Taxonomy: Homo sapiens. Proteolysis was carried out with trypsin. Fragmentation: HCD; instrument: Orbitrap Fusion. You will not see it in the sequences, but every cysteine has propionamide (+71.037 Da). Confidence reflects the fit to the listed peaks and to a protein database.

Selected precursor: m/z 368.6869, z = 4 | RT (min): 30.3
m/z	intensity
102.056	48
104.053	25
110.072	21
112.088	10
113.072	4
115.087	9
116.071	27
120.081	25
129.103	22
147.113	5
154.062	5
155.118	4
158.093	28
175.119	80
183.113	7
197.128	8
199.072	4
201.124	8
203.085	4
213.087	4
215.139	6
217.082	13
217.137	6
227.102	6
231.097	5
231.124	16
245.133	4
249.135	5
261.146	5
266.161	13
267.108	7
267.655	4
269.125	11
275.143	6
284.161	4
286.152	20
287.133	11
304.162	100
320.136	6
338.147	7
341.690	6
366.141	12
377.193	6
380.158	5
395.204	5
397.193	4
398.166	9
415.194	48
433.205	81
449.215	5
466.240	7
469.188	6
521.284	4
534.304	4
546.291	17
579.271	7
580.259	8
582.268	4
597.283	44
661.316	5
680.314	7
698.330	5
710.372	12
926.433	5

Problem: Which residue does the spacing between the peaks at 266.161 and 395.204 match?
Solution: Gap: 129.043 | Match: glutamate (E) | Residue mass: 129.043

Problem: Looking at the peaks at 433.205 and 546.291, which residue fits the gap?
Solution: The step is 113.086; leucine or isoleucine (L/I) has residue mass 113.084 and matches it.

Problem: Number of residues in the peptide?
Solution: It contains 12 residues.

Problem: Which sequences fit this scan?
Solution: KHEAMITDLEER (99%)

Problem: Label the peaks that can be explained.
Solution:
m/z 102.056: imm(E)
m/z 104.053: imm(M)
m/z 110.072: imm(H)
m/z 112.088: imm(R-NH3)
m/z 158.093: y1-NH3
m/z 175.119: y1
m/z 197.128: internal-IT-H2O
m/z 199.072: internal-TD-H2O
m/z 203.085: internal-AM
m/z 215.139: internal-IT
m/z 217.082: internal-TD
m/z 217.137: internal-MI-CO
m/z 245.133: internal-MI
m/z 249.135: b2-NH3
m/z 266.161: b2
m/z 267.108: internal-HE
m/z 286.152: y2-H2O
m/z 287.133: y2-NH3
m/z 304.162: y2
m/z 320.136: internal-HEA-H2O
m/z 338.147: internal-HEA
m/z 377.193: b3-H2O
m/z 395.204: b3
m/z 415.194: y3-H2O
m/z 433.205: y3
m/z 449.215: b4-NH3
m/z 466.240: b4
m/z 469.188: internal-HEAM
m/z 546.291: y4
m/z 579.271: b5-H2O
m/z 580.259: b5-NH3
m/z 597.283: b5
m/z 661.316: y5
m/z 710.372: b6
m/z 926.433: b8